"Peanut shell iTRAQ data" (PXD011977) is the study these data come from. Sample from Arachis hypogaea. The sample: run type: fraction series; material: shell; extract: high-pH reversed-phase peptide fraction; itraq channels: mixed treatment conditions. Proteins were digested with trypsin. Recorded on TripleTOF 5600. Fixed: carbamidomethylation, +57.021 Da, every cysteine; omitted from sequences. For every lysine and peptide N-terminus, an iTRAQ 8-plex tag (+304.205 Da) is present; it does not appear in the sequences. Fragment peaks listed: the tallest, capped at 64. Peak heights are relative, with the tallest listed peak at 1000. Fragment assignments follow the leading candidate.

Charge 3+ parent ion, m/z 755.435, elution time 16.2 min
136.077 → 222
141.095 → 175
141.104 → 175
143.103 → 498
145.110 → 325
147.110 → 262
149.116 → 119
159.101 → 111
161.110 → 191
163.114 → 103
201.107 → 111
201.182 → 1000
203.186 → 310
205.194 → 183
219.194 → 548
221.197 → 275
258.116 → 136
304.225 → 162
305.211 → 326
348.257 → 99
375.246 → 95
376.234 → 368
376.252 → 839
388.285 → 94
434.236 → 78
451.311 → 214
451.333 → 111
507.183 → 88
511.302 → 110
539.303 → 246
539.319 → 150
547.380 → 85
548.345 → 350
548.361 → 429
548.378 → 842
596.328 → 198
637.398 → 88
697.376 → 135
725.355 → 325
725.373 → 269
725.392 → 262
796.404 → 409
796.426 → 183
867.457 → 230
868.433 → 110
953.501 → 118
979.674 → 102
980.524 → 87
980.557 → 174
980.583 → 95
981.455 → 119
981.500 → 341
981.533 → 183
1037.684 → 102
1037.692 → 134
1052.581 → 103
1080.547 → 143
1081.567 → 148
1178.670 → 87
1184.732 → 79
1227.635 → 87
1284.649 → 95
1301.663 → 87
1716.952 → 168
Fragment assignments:
ion	m/z
Imm-Y	136.077
intact tag	305.211
a1	348.257
b1	376.252
y1	451.311
b2	539.319
y2	548.378
b3	596.328
internal FGK	637.398
b4	725.373
b5	796.404
b6	867.457
a7	953.501
b7	981.500
y4	1037.692
b8	1080.547
b9	1227.635
b10	1284.649
b11	1716.952
Sequence: AYGEAANVFGKPK
P(correct): 99%
Mods: only the fixed ones
Chemical formula: C83[13C]21H166N25[15N]3O27
Matched intensity: 35%
Bond coverage: 12 of 12
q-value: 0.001
Organism: Arachis hypogaea
Cleavage: one end was not made by the enzyme